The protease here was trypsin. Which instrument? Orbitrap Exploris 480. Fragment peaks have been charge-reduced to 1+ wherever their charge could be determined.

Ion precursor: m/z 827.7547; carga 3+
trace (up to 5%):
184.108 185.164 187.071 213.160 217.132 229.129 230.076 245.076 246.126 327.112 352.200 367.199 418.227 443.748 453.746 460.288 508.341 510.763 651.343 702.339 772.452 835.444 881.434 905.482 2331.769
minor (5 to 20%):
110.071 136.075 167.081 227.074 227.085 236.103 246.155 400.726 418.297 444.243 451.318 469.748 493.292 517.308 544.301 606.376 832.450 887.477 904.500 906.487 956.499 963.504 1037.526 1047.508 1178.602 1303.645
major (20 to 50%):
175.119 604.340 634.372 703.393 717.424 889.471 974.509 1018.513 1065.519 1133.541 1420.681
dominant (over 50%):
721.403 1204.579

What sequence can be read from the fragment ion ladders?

The precursor ion (m/z 827.7547, charge 3+) has a neutral mass of 2480.242 Da.

y-ion series, C-terminus onward, starting at 19.018 (water plus a proton):
y1 175.119: +156.101 = R
y2 246.155: +71.036 = A
y4 460.288: +214.133 = possibly L/I + T
y5 517.308: +57.020 = G
y6 604.340: +87.032 = S
y7 717.424: +113.084 = L/I
y8 832.450: +115.026 = D
y9 889.471: +57.021 = G
y10 1018.513: +129.042 = E
y11 1133.541: +115.028 = D
y12 1204.579: +71.038 = A
y13 1303.645: +99.066 = V
MH+ exceeds the last y ion by 1177.60, corresponding to an open gap

With a proton (1.007) as the starting point, the b ladder from the N-terminus reads:
b1 418.297: +417.290 = L/I with the terminal +304.21
b3 634.372: +216.075 = possibly D + T, or E + S
b4 721.403: +87.031 = S
b6 905.482: +184.079 = possibly P + S
b7 1065.519: +160.037 = C(+57.02)
b8 1178.602: +113.083 = L/I

What the steps support is [TMTpro]-L[gap 216.075]S[gap 184.079]C[Carbamidomethyl]LVADEGDLSG[gap 214.133]AR; they leave the rest open. Each L may be isoleucine.

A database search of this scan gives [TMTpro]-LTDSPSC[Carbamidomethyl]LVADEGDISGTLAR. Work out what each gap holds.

Gap 216.075 -> TD (216.075)
Gap 184.079 -> PS (184.085)
Gap 214.133 -> TL (214.132)
Its calculated mass is 2480.239 Da, and the precursor gives 2480.242.

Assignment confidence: 99%
Assigned peaks: 175.119: y1; 185.164: int(LV-CO); 187.071: int(AD); 213.160: int(LV); 229.129: y2-NH3; 245.076: int(DE); 246.155: y2; 418.297: b1; 460.288: y4; 517.308: y5; 604.340: y6; 606.376: a3; 634.372: b3; 703.393: b4-H2O; 717.424: y7; 721.403: b4; 832.450: y8; 887.477: b6-H2O; 889.471: y9; 905.482: b6; 1018.513: y10; 1037.526: a7; 1047.508: b7-H2O; 1065.519: b7; 1133.541: y11; 1178.602: b8; 1204.579: y12; 1303.645: y13